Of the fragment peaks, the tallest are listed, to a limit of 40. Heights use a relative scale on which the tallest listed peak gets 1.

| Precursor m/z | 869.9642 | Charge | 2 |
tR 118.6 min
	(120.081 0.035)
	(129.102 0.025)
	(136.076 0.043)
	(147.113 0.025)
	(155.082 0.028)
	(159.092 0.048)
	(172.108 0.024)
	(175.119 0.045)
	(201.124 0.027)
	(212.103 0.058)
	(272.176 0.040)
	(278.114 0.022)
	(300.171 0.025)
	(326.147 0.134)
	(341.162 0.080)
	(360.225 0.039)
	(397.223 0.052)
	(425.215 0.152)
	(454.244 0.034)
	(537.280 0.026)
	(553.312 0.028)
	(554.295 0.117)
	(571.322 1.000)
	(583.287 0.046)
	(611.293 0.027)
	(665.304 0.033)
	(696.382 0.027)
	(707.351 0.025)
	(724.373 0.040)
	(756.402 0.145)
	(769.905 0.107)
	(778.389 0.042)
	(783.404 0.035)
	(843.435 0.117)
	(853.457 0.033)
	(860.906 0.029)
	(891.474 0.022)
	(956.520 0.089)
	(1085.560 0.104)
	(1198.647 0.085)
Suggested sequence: LSPGWLELSPGGQLER [90%]
Theoretical neutral mass: 1737.9050 Da; Intensity explained: 33%; Stretches of unproven order: L1-S2, P3-W5, P10-E15
Annotation: 175.119 -> y1, 756.402 -> y7, 843.435 -> y8, 956.520 -> y9, 1085.560 -> y10, 1198.647 -> y11, 769.905 -> y14++, 201.124 -> b2, 783.404 -> b7, 212.103 -> internal PGG, 341.162 -> internal PGW, 454.244 -> internal PGWL, 583.287 -> internal PGWLE, 159.092 -> immonium W

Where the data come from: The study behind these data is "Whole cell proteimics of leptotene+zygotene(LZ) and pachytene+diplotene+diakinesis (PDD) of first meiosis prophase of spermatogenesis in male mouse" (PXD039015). organism=Mus musculus. Digest: trypsin. Fragment spectra were generated by HCD and measured on Q Exactive Plus.